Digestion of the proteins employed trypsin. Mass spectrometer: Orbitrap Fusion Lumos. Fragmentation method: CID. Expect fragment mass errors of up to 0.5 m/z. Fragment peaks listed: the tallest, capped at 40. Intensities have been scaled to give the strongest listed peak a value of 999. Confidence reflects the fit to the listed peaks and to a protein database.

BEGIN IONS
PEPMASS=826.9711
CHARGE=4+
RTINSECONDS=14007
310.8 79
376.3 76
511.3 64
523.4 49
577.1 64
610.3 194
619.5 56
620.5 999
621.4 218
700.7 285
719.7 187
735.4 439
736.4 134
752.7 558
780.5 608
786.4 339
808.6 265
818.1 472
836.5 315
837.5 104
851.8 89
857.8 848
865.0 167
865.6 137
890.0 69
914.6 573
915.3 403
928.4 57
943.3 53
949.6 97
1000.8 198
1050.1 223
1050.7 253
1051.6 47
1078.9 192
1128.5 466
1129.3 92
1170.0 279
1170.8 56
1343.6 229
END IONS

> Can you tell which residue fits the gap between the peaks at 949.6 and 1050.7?
A residue mass of 101.0, that of threonine (T), matches the observed gap of 101.1.

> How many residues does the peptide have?
Length: 24 residues.

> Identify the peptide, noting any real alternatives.
[TMT6plex]-C[Carbamidomethyl]IVVEEGK[TMT6plex]EILVGDVGVTITDPFK[TMT6plex]
Confidence in the match: confident, 99%

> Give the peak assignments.
310.8: y3++, 376.3: y1, 523.4: y2, 620.5: y3, 621.4: y3 iso1, 735.4: y4, 736.4: y4 iso1, 808.6: b10++, 836.5: y5, 837.5: y5 iso1, 865.0: b11++, 914.6: b12++, 943.3: b13++, 949.6: y6, 1000.8: b14++, 1050.1: b15++, 1050.7: y7, 1051.6: y7 iso1, 1078.9: b16++, 1128.5: b17++, 1170.0: b18-H2O++, 1343.6: b21++ or y21-H2O++